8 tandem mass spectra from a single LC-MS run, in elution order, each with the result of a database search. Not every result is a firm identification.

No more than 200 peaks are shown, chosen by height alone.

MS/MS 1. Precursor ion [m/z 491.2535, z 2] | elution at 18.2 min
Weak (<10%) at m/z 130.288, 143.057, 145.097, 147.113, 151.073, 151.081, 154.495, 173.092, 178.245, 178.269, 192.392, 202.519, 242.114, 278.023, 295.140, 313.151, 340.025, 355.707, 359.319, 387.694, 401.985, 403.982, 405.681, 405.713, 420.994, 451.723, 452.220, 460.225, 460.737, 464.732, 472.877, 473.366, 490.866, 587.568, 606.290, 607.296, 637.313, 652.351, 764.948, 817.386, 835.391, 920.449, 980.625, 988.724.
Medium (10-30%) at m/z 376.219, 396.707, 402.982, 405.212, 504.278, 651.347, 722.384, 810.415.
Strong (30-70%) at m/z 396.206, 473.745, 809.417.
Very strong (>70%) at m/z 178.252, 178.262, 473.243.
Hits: {"ATSAFQTQK": "confident, 99%"}
Residues the ladder does not order: A1-T2, T7-Q8
Ions assigned: 147.113 y1 +K, 376.219 y3 +TQ, 504.278 y4 +Q, 651.347 y5 +F, 722.384 y6 +A, 809.417 y7 +S, 405.212 y7^2, 173.092 b2 +AT, 606.290 b6, 835.391 b8 +TQ, 396.206 y7-H2O^2, 242.114 b3-H2O, 313.151 b4-H2O, 817.386 b8-H2O, 145.097 a2, 396.707 y7-H2O^2+i, 405.713 y7^2+i, 607.296 b6+i, 652.351 y5+i, 810.415 y7+i

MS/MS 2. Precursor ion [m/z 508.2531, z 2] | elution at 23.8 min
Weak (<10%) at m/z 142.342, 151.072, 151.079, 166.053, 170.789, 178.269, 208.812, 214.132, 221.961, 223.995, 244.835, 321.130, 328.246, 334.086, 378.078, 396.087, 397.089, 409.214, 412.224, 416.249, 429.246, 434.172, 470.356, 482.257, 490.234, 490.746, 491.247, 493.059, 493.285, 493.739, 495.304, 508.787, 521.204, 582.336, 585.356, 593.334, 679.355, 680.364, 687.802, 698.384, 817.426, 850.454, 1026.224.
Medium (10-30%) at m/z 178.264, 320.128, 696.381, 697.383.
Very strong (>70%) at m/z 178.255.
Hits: {"GRAPISNPGM[Oxidation]": "probable, 90%"}
Residues the ladder does not order: G1-R2, A3-I5, P8-G9
Ions assigned: 166.053 y1 +M[Oxidation], 320.128 y3 +PG, 434.172 y4 +N, 521.204 y5 +S, 214.132 b2 +GR, 495.304 b5 +API, 582.336 b6 +S, 696.381 b7 +N, 850.454 b9 +PG, 679.355 b7-NH3, 321.130 y3+i, 697.383 b7+i, 698.384 b7+2i

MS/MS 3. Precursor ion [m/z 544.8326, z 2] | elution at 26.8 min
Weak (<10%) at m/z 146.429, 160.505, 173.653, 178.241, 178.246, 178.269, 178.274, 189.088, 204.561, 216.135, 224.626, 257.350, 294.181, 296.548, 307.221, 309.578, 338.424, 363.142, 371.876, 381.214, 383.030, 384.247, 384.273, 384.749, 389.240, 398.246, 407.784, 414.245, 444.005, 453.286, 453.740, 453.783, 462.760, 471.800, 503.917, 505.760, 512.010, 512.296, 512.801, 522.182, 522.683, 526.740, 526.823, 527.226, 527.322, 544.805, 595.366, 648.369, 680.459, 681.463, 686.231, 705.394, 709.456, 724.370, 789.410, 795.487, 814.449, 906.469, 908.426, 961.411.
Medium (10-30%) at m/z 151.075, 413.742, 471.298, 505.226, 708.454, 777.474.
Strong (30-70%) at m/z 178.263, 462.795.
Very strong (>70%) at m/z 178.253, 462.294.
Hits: {"RVKGPGISKF": "confident, 99%"}
Residues the ladder does not order: R1-K3, P5-G6
Ions assigned: 294.181 y2 +KF, 381.214 y3 +S, 648.369 y6 +PGI, 705.394 y7 +G, 384.273 b3 +RVK, 595.366 b6 +GPG, 708.454 b7 +I, 795.487 b8 +S, 398.246 b8^2, 462.294 b9^2 +K, 777.474 b8-H2O, 389.240 b8-H2O^2, 453.286 b9-H2O^2, 680.459 a7, 462.795 b9^2+i, 681.463 a7+i, 709.456 b7+i

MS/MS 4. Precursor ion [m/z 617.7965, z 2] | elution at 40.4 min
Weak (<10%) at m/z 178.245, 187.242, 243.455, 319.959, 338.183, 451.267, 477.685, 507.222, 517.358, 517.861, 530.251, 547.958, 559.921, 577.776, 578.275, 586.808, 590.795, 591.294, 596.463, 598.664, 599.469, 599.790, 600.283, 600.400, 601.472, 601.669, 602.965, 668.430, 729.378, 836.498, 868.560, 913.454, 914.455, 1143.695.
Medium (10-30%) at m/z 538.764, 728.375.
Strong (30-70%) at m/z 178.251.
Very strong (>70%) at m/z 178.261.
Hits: {"ASYGQGGYLYR": "confident, 99%"}
Residues the ladder does not order: A1-S2, G4-Q5, G6-Y8, Y10-R11
Ions assigned: 338.183 y2 +YR, 451.267 y3 +L, 728.375 y6 +GGY, 913.454 y8 +GQ, 538.764 y9^2 +Y, 507.222 b5, 530.251 y9-NH3^2, 729.378 y6+i, 914.455 y8+i

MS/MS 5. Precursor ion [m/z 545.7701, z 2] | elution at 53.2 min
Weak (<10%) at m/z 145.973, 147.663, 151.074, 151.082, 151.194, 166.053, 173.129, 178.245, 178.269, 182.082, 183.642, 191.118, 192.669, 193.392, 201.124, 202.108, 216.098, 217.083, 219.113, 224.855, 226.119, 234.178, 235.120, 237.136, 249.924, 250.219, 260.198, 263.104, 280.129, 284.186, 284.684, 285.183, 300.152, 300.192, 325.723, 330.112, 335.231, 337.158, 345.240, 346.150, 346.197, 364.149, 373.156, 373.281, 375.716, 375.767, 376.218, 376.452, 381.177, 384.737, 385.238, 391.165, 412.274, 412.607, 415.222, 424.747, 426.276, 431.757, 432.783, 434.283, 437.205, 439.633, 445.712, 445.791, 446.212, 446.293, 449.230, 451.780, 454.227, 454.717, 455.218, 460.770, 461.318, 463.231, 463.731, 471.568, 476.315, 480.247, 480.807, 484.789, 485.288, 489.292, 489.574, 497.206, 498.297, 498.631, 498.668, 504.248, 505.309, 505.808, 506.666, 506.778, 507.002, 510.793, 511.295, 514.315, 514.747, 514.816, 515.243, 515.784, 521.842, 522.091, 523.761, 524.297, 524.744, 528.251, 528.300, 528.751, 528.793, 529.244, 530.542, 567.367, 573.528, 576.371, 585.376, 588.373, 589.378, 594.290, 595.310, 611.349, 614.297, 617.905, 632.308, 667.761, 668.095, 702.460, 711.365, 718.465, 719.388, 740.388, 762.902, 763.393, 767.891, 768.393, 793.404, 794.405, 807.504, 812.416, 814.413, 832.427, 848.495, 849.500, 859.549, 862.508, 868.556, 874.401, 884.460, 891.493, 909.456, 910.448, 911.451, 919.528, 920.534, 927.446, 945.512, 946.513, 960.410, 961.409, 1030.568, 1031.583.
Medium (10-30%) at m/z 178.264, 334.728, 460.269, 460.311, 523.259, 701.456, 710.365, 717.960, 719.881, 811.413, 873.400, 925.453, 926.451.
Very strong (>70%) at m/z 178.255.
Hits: {"YPHVNVTNF": "probable, 90%"}
Residues the ladder does not order: Y1-V4
Ions assigned: 280.129 y2 +NF, 381.177 y3 +T, 480.247 y4 +V, 594.290 y5 +N, 710.365 b6, 811.413 b7 +T, 925.453 b8 +N, 463.231 b8^2, 263.104 y2-NH3, 364.149 y3-NH3, 909.456 y8-H2O, 910.448 y8-NH3, 793.404 b7-H2O, 454.227 b8-H2O^2, 454.717 b8-NH3^2, 455.218 b8-NH3^2+i, 463.731 b8^2+i, 711.365 b6+i, 794.405 b7-H2O+i, 812.416 b7+i, 911.451 y8-NH3+i, 926.451 b8+i, 927.446 b8+2i
Looks chimeric with: ATAM[Oxidation]LQSLLK, charge 2, m/z 546.31; its peaks: 260.198 y2, 373.281 y3, 391.165 b4, 460.311 y4, 504.248 b5, 588.373 y5, 632.308 b6, 701.456 y6, 832.427 b8, 848.495 y7, 919.528 y8, 945.512 b9

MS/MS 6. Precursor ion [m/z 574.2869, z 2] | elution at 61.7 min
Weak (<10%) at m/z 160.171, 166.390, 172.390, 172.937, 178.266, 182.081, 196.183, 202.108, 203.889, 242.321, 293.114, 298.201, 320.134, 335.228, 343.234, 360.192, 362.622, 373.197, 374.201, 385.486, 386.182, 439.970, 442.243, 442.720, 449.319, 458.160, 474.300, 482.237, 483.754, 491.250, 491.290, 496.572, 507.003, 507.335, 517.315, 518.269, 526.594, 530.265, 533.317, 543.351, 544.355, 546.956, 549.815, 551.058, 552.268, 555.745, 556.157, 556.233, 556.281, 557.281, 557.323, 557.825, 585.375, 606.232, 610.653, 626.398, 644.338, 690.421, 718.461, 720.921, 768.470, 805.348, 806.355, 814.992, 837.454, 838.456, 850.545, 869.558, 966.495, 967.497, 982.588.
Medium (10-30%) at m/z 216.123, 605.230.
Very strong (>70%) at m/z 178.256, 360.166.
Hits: {"KTLSIFM[Oxidation]EY": "probable, 90%"}
Residues the ladder does not order: K1-L3, S4-I5
Ions assigned: 182.081 y1 +Y, 458.160 y3 +M[Oxidation]E, 605.230 y4 +F, 805.348 y6 +SI, 343.234 b3 +KTL, 543.351 b5 +SI, 690.421 b6 +F, 837.454 b7 +M[Oxidation], 966.495 b8 +E, 483.754 b8^2, 293.114 y2-H2O, 544.355 b5+i, 606.232 y4+i, 806.355 y6+i, 838.456 b7+i, 967.497 b8+i

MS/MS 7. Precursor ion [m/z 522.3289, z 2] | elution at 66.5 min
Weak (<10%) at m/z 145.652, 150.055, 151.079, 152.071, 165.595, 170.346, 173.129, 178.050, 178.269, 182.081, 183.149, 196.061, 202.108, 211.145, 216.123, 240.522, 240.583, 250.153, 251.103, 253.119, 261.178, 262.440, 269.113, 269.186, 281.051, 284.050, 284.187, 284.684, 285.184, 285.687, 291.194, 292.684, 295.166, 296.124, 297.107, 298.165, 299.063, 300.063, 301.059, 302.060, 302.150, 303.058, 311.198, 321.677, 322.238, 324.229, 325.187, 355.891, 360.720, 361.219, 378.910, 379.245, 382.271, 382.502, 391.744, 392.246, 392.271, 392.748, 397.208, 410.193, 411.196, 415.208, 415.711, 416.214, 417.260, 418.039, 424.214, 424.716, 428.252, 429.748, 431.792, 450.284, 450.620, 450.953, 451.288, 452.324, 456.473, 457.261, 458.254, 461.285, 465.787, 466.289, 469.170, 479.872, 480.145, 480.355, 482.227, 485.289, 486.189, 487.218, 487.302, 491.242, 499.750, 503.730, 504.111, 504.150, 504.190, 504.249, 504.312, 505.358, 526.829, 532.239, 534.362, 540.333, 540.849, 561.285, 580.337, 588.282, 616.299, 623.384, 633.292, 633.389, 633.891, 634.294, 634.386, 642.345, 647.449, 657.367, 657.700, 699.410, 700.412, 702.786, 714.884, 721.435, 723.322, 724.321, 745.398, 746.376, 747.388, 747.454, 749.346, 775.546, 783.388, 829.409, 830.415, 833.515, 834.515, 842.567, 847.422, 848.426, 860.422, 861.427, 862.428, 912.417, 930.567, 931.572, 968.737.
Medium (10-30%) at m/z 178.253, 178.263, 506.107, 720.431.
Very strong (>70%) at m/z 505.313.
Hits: {"IPLPLIKSY": "probable, 90%"}
Residues the ladder does not order: none
Ions assigned: 182.081 y1 +Y, 269.113 y2 +S, 397.208 y3 +K, 623.384 y5 +LI, 720.431 y6 +P, 360.720 y6^2, 833.515 y7 +L, 417.260 y7^2, 930.567 y8 +P, 465.787 y8^2, 211.145 b2 +IP, 324.229 b3 +L, 534.362 b5 +PL, 647.449 b6 +I, 775.546 b7 +K, 431.792 b8^2 +S, 251.103 y2-H2O, 183.149 a2, 361.219 y6^2+i, 466.289 y8^2+i, 721.435 y6+i, 834.515 y7+i, 931.572 y8+i

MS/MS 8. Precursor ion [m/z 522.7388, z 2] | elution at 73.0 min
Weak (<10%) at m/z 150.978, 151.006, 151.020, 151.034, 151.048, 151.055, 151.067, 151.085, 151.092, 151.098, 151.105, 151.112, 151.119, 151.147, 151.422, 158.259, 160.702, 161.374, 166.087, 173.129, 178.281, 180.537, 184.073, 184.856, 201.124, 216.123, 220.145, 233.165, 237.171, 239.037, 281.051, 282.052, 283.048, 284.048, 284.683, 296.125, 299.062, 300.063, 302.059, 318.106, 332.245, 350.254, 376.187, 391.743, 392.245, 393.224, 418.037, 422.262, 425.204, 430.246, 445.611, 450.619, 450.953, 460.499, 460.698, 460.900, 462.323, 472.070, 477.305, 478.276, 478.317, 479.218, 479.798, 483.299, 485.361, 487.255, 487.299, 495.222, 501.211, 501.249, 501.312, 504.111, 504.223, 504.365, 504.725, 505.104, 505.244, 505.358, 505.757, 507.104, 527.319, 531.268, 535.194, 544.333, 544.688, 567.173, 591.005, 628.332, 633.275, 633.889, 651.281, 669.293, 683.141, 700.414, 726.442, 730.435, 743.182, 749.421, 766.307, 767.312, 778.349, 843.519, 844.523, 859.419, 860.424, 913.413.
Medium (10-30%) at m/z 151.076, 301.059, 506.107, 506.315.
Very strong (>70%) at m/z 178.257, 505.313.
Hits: {"LFDPM[Oxidation]TGTF": "likely, 70%", "anything else": "unlikely, 30%"}
Ions assigned: 166.087 y1 +F, 425.204 y4 +TGT, 669.293 y6 +PM[Oxidation], 376.187 b3 +LFD, 778.349 b7, 651.281 y6-H2O, 766.307 y7-H2O, 233.165 a2, 767.312 y7-H2O+i

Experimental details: Sample from Homo sapiens. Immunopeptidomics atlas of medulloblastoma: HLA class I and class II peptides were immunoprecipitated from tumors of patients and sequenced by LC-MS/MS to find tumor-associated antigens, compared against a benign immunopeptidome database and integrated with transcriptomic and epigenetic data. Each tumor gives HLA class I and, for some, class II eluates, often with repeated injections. The analysis was done without digesting the sample with a protease. Instrument: Orbitrap Fusion Lumos, CID.